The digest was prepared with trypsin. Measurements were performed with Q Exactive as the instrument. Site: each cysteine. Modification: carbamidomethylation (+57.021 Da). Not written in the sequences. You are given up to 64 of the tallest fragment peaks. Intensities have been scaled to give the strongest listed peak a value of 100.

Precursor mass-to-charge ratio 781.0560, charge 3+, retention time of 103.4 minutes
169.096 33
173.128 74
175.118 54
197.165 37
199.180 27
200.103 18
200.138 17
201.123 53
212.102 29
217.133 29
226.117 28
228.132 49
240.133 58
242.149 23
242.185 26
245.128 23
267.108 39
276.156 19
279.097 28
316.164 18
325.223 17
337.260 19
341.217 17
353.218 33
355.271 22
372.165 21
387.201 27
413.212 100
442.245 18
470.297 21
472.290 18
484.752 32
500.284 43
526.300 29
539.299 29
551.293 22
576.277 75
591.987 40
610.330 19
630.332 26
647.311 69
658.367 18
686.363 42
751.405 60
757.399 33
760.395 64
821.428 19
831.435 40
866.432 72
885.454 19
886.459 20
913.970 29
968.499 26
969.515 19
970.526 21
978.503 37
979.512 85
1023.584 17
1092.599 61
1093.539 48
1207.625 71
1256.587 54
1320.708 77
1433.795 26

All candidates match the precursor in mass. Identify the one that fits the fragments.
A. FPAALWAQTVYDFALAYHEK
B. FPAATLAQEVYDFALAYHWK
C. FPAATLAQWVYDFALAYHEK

A, that is, FPAALWAQTVYDFALAYHEK. In terms of matched b and y ions, the counts are 16 for A, 3 for B and 12 for C.

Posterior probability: 0.98
Interpreted peaks: 413.212: y3; 576.277: y4; 647.311: y5; 760.395: y6; 240.133: internal PAA; 1256.587: y10; 1093.539: y9; 500.284: b5; 686.363: b6; 831.435: y7; 978.503: y8; 757.399: b7; 353.218: internal PAAL; 539.299: internal PAALW; 217.133: a2; 387.201: b4; 968.499: b9-18; 245.128: b2; 372.165: internal AYH; 886.459: b8 M+1; 885.454: b8; 610.330: internal PAALWA; 276.156: y2; 316.164: b3; 442.245: internal AALW; 658.367: a6; 472.290: a5